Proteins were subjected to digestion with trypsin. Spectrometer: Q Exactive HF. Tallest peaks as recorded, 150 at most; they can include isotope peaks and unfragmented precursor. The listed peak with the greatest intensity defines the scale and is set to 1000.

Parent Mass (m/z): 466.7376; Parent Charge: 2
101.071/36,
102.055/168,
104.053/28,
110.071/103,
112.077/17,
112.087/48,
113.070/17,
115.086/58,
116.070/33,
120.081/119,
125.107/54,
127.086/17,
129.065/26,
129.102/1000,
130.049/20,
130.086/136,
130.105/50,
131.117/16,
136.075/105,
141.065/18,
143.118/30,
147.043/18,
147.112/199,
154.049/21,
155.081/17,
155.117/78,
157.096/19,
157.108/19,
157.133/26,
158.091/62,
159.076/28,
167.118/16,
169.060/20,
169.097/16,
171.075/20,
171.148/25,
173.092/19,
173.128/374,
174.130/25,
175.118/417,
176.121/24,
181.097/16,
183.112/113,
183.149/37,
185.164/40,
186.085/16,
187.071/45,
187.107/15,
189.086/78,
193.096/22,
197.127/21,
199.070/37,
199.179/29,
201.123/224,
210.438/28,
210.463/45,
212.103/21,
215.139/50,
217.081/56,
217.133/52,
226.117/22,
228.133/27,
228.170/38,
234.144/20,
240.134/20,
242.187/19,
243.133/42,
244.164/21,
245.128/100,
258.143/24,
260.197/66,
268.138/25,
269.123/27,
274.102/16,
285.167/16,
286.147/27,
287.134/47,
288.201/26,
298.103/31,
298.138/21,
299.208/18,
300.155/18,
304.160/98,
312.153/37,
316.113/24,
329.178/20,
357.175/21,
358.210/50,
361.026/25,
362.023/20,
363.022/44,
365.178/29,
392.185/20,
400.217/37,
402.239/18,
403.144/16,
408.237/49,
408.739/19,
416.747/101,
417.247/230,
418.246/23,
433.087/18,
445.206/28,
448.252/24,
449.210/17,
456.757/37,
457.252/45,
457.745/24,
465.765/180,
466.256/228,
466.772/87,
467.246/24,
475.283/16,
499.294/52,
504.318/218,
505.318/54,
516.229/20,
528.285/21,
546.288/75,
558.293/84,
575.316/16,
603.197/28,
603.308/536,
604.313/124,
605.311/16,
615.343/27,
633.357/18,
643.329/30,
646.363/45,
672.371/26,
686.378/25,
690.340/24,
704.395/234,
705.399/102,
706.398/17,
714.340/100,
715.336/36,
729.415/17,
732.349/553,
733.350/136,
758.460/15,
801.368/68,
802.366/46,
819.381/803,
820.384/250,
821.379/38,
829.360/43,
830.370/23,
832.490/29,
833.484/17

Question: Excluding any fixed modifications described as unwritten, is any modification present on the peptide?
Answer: No, none to report.

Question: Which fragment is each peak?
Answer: 175.118: y1, 304.160: y2, 417.247: y3, 546.288: y4, 603.308: y5, 732.349: y6, 819.381: y7, 201.123: b2, 516.229: b5, 157.108: y1-H2O, 158.091: y1-NH3, 286.147: y2-H2O, 287.134: y2-NH3, 400.217: y3-NH3, 714.340: y6-H2O, 801.368: y7-H2O, 183.112: b2-H2O, 312.153: b3-H2O, 173.128: a2, 159.076: int(EG-CO), 169.060: int(EG-H2O), 187.071: int(EG), 189.086: int(SE-CO), 199.070: int(SE-H2O), 215.139: int(EL-CO), 217.081: int(SE), 243.133: int(EL), 274.102: int(SEG), 298.103: int(EGE-H2O), 300.155: int(GEL), 316.113: int(EGE), 403.144: int(SEGE), 102.055: imm E, 112.087: imm R-NH3, 174.130: a2 13C, 176.121: y1 13C, 604.313: y5 13C, 605.311: y5 13C2, 715.336: y6-H2O 13C, 733.350: y6 13C, 802.366: y7-H2O 13C, 820.384: y7 13C

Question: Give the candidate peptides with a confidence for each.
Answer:
1. LSEGELER [0.99]
Looks chimeric with: VKAEPFIK [z=2] - 147.112: y1, 228.170: b2, 260.197: y2, 299.208: b3, 504.318: y4, 633.357: y5, 672.371: b6, 704.395: y6, 832.490: y7